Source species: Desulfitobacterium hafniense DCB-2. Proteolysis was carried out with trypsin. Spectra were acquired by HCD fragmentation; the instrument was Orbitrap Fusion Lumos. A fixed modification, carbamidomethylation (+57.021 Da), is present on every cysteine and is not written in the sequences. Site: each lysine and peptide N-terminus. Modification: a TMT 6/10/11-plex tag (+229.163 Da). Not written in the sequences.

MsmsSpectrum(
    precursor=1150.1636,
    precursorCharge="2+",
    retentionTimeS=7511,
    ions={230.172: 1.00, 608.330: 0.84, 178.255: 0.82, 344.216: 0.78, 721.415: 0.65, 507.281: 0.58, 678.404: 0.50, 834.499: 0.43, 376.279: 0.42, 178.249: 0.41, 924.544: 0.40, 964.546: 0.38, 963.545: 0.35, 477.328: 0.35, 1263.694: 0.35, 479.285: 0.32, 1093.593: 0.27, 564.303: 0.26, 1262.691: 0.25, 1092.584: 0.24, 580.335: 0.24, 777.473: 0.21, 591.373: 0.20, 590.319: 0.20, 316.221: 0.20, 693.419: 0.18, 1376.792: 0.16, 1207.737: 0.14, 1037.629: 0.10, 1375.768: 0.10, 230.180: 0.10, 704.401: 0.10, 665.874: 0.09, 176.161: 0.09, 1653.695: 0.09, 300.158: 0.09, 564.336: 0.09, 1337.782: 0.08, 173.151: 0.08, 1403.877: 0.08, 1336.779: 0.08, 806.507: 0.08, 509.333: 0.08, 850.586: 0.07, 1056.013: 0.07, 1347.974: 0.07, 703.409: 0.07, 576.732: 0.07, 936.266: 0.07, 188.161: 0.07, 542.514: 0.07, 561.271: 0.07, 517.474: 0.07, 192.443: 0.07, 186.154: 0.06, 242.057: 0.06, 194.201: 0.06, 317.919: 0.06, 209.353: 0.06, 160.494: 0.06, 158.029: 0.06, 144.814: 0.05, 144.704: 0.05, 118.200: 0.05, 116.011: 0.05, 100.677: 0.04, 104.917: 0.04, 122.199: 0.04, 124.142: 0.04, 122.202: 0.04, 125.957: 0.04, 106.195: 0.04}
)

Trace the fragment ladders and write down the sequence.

A neutral mass of 2298.313 Da follows from the precursor at m/z 1150.1636 with charge 2+.

From the C-terminus, the y series, with water plus one proton (19.018) as its origin:
y1 376.279: +357.261 = K(+229.16)
y2 477.328: +101.049 = T
y3 591.373: +114.045 = N
y4 678.404: +87.031 = S
y5 777.473: +99.069 = V
y6 924.544: +147.071 = F
y7 1037.629: +113.085 = L/I
y9 1207.737: +170.108 = perhaps A + V, or G + L/I (order unknown)
y10 1336.779: +129.042 = E
The whole peptide (MH+) lies 962.54 above the last y ion, matching residues left unassigned

b ions in order from the N-terminus, measured from a proton (1.007):
b1 344.216: +343.209 = N with the terminal +229.16
b2 507.281: +163.065 = Y
b3 608.330: +101.049 = T
b4 721.415: +113.085 = L/I
b5 834.499: +113.084 = L/I
b6 963.545: +129.046 = E
b7 1092.584: +129.039 = E
b9 1262.691: +170.107 = perhaps A + V, or G + L/I (order unknown)
b10 1375.768: +113.077 = L/I

Result: NYTLLEE(170.107 Da)LFVSNTK, incomplete where a mass is shown. L stands for leucine or isoleucine, which have the same mass.

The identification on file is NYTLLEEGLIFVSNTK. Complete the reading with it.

170.107 Da is GL, whose residues add up to 170.106.
Calculated mass 2298.288 Da; observed 2298.313 Da.

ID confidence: 99%
Peaks accounted for:
230.172 whole tag
300.158 EGL internal
316.221 a1
344.216 b1
376.279 y1
477.328 y2
479.285 a2
507.281 b2
580.335 a3
590.319 b3-H2O
591.373 y3
608.330 b3
678.404 y4
693.419 a4
703.409 b4-H2O
721.415 b4
777.473 y5
806.507 a5
834.499 b5
924.544 y6
963.545 b6
964.546 b6 M+1
1037.629 y7
1092.584 b7
1093.593 b7 M+1
1207.737 y9
1262.691 b9
1263.694 b9 M+1
1336.779 y10
1337.782 y10 M+1
1375.768 b10